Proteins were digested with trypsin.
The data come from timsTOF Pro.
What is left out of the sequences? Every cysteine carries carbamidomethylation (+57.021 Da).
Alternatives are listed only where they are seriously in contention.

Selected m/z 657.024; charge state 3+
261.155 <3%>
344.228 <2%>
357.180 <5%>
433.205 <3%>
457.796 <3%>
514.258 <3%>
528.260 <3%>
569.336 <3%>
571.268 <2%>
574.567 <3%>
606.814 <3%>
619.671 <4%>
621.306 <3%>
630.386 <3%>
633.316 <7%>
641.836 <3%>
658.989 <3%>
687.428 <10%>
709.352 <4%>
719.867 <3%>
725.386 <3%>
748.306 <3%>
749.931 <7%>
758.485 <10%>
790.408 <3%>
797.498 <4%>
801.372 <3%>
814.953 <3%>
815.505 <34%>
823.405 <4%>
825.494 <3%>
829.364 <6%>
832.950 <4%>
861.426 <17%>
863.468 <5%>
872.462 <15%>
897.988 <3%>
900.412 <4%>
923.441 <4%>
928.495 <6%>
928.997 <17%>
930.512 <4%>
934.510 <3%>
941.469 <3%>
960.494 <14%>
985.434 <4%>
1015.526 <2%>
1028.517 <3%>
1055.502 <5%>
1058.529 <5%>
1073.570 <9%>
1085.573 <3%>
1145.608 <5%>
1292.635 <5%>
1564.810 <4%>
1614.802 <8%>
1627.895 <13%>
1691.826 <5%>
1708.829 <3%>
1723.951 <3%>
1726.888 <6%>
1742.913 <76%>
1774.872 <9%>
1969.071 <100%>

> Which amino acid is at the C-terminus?
It is lysine (K).

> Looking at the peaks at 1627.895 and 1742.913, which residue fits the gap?
Peak-to-peak difference 115.018; matches aspartate (D), residue mass 115.027.

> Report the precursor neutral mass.
1968.050 Da, found by subtracting 1.00728 from the m/z and multiplying the difference by 3.

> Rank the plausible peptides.
LLDEGRAGENVGALLRGTK (prob. 99%)

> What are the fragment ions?
344.228: y6²⁺ | 457.796: y9²⁺ | 528.260: b5 | 633.316: b13-NH3²⁺ | 749.931: y15²⁺ | 758.485: y7 | 797.498: y8-H2O | 815.505: y8 | 832.950: b16²⁺ | 923.441: b9-H2O | 928.495: y18²⁺ | 941.469: b9 | 1055.502: b10 | 1627.895: y16 | 1742.913: y17 | 1969.071: precursor

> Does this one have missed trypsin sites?
2: after R6 and R16.

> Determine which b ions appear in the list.
b5, b9, b10 and b16.

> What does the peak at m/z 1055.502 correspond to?
mz=1055.502; ion=b10; description=the first 10 residues (LLDEGRAGEN), charge 1+

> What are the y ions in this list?
y6, y7, y8, y9, y15, y16, y17 and y18.